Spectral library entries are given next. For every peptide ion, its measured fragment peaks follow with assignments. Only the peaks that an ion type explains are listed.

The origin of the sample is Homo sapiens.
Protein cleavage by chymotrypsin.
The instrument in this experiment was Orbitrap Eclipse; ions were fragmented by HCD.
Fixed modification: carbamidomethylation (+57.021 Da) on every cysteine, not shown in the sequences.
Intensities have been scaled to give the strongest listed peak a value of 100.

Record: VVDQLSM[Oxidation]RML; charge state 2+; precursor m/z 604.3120
(171.149, 100) = a2; (945.483, 89) = b8; (1009.480, 77) = y8; (653.311, 56) = y5; (589.314, 46) = y5-CH4SO; (199.144, 39) = b2
(766.395, 38) = y6; (830.456, 31) = y7-CH4SO; (702.396, 31) = y6-CH4SO; (894.456, 22) = y7; (244.093, 19) = internal-DQ; (566.277, 13) = y4
(419.246, 12) = y3; (343.162, 11) = internal-VDQ; (877.430, 10) = y7-NH3; (314.172, 8) = b3; (442.228, 8) = b4; (1108.555, 7) = y9
(456.247, 6) = internal-VDQL
Assignment confidence: 0.95

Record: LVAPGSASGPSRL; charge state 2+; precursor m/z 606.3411
(928.486, 100) = y10; (464.746, 79) = y10²⁺; (999.526, 55) = y11; (213.159, 47) = b2; (831.433, 43) = y9; (500.267, 36) = y11²⁺
(185.165, 31) = a2; (1098.575, 30) = y12; (616.342, 23) = y6; (774.415, 22) = y8; (687.377, 17) = y7; (529.313, 15) = y5
(455.743, 15) = y10-H2O²⁺; (491.263, 14) = y11-H2O²⁺; (270.192, 13) = y2-H2O; (242.113, 9) = internal-PGS
Assignment confidence: 0.99

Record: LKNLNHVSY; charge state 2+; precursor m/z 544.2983
(846.404, 100) = y7; (269.112, 100) = y2; (479.234, 87) = internal-NLNH; (720.411, 82) = b6; (182.080, 71) = y1; (242.185, 48) = b2
(360.709, 42) = b6²⁺; (487.755, 37) = y8²⁺; (819.475, 36) = b7; (136.075, 34) = immonium Y; (351.175, 31) = internal-NHV; (505.238, 27) = y4
(453.758, 23) = b8²⁺; (703.383, 22) = b6-NH3; (356.228, 22) = b3; (619.283, 22) = y5; (732.364, 19) = y6; (464.258, 17) = internal-LNHV
(365.190, 16) = internal-LNH; (974.500, 16) = y8; (802.450, 14) = b7-NH3
Assignment confidence: 0.99